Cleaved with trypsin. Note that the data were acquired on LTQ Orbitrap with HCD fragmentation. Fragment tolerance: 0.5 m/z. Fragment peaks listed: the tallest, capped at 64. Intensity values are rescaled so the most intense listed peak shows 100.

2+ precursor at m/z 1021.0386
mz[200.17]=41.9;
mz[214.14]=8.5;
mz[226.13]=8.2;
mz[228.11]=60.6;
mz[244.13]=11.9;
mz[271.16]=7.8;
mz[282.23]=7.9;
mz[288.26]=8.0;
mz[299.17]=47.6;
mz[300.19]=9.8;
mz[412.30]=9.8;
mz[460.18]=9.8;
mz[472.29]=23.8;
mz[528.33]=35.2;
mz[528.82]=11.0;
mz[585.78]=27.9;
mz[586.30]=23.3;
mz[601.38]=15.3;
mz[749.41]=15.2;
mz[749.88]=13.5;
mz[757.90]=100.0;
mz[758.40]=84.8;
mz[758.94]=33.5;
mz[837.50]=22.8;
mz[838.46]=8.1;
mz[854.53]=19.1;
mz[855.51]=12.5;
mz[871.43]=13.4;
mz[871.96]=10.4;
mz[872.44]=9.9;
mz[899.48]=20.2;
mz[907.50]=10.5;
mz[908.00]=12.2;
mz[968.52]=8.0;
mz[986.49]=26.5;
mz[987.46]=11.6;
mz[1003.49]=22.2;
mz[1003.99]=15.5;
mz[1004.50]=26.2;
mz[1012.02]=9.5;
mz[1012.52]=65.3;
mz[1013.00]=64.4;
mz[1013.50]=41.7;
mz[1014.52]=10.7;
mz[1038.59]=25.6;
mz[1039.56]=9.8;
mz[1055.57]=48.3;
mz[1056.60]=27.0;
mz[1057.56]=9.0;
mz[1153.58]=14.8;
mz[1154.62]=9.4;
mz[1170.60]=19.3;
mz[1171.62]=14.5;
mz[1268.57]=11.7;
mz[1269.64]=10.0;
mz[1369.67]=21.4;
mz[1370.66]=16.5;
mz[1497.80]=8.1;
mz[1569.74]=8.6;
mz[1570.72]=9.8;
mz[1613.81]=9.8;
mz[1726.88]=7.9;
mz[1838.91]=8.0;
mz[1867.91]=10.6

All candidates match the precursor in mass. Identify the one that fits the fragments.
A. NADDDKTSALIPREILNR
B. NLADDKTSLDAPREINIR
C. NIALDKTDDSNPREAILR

NIALDKTDDSNPREAILR, listed as C. The b and y ion matches total 2 for A, 8 for B and 18 for C.

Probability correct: 99%
What each peak is:
- a2, 200.17
- b2, 228.11
- b3-17, 282.23
- y2, 288.26
- b3, 299.17
- b4, 412.30
- y4, 472.29
- y9^2, 528.33
- y5, 601.38
- y13^2, 757.90
- y7-17, 837.50
- y7-17 isotope, 838.46
- y7, 854.53
- y7 isotope, 855.51
- b8, 871.43
- y15^2, 871.96
- y16^2, 907.50
- y8, 968.52
- b9, 986.49
- b9 isotope, 987.46
- prec-18^2, 1012.02
- prec-17^2, 1013.00
- y9-17, 1038.59
- y9-17 isotope, 1039.56
- y9, 1055.57
- y9 isotope, 1056.60
- y10-17, 1153.58
- y10-17 isotope, 1154.62
- y10, 1170.60
- y10 isotope, 1171.62
- y11-17, 1268.57
- y11-17 isotope, 1269.64
- y12-17, 1369.67
- y12-17 isotope, 1370.66
- y13-17, 1497.80
- b14, 1569.74
- b14 isotope, 1570.72
- a17, 1838.91